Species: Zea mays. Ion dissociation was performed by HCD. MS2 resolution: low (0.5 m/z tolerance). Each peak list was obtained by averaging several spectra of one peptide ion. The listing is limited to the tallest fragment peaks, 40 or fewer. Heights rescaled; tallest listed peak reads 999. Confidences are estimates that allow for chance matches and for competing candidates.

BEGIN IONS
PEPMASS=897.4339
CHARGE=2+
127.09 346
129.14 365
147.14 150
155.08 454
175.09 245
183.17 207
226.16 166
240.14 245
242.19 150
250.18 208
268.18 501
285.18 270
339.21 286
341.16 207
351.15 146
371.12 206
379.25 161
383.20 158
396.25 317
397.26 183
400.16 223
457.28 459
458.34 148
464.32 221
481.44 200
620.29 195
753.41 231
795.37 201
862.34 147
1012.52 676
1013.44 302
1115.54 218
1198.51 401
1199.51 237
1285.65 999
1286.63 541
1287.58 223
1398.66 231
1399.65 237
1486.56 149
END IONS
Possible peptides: {"GPLQLSWN(deam)YNYGPAGR": 0.35, "GPLQISWN(deam)YNYGPAGR": 0.35, "GPLQLSWNYN(deam)YGPAGR": 0.25}
Fragment assignments, taking the likeliest candidate:
m/z 127.09: a2
m/z 155.08: b2
m/z 175.09: y1
m/z 240.14: a3
m/z 250.18: b3-18
m/z 268.18: b3
m/z 285.18: y3-18
m/z 379.25: b4-17
m/z 383.20: y4-17
m/z 396.25: b4
m/z 400.16: y4
m/z 457.28: y5
m/z 458.34: y5 isotope
m/z 481.44: a5
m/z 620.29: y6
m/z 1012.52: y9
m/z 1013.44: y9 isotope
m/z 1198.51: y10
m/z 1199.51: y10 isotope
m/z 1285.65: y11
m/z 1286.63: y11 isotope
m/z 1398.66: y12
m/z 1399.65: y12 isotope